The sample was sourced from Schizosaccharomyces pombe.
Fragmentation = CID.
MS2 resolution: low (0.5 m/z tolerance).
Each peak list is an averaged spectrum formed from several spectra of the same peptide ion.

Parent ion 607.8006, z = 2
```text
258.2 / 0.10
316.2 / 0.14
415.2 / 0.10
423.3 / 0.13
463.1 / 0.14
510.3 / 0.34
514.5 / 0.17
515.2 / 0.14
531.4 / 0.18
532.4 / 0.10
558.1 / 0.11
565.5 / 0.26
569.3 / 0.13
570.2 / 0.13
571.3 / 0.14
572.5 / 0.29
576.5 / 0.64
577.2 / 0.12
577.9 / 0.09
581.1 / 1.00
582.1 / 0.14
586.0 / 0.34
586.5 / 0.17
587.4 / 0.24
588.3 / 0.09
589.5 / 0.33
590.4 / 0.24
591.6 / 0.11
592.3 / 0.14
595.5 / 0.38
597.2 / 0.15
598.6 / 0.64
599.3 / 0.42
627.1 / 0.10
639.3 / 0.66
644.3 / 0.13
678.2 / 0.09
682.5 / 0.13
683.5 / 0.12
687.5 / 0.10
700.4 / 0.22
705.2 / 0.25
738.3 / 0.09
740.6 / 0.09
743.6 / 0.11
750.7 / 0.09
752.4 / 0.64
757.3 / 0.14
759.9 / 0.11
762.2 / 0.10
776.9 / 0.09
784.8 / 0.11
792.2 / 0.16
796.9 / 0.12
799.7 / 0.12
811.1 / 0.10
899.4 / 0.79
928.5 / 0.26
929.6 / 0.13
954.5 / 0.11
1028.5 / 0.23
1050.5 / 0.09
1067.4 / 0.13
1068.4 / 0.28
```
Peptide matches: {"DAEFLESYLK": 0.99}
Modifications: none
Chemical formula: C56H83N11O19
Theoretical neutral mass: 1213.5867 Da
Cleavages seen: 7 of 9
Organism: Schizosaccharomyces pombe
Residues whose order the peaks leave open: D1-A2, Y8-L9
Marked peaks:
y7	899.4
y5	639.3
prec-H2O++	598.6
y6	752.4
y4	510.3
b9	1068.4
b6	705.2
y8	1028.5
b7	792.2
b3	316.2
b4	463.1
y3	423.3
b9-H2O	1050.5